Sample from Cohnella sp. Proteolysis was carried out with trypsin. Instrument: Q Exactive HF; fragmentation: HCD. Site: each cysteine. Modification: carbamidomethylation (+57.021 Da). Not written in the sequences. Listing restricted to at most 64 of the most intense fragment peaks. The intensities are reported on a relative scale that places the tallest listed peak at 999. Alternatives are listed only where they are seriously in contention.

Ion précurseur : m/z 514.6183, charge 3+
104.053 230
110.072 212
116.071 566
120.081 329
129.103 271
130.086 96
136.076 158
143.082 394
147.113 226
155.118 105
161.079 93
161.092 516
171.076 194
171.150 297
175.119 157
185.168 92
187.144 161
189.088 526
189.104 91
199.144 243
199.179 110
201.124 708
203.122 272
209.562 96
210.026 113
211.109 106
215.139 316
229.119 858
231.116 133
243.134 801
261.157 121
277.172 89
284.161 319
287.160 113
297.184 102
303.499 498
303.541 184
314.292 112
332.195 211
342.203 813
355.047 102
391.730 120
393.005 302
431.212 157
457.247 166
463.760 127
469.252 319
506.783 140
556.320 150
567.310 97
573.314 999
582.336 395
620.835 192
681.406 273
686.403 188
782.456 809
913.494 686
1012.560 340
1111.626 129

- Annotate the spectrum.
  147.113 y1 +K | 261.157 y3 +GG | 332.195 y4 +A | 469.252 y5 +H | 582.336 y6 +L | 681.406 y7 +V | 782.456 y8 +T | 391.730 y8++ | 913.494 y9 +M | 457.247 y9++ | 1012.560 y10 +V | 506.783 y10++ | 1111.626 y11 +V | 556.320 y11++ | 620.835 y12++ +E | 189.088 b2 +ST | 431.212 b4 +LE | 129.103 y1-H2O | 130.086 y1-NH3 | 171.076 b2-H2O | 284.161 b3-H2O | 161.092 a2 | 342.203 LEV internal | 104.053 immonium M | 110.072 immonium H

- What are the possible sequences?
  STLEVVMTVLHAGGK
Reliability: 0.99

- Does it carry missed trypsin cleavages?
  The peptide contains none.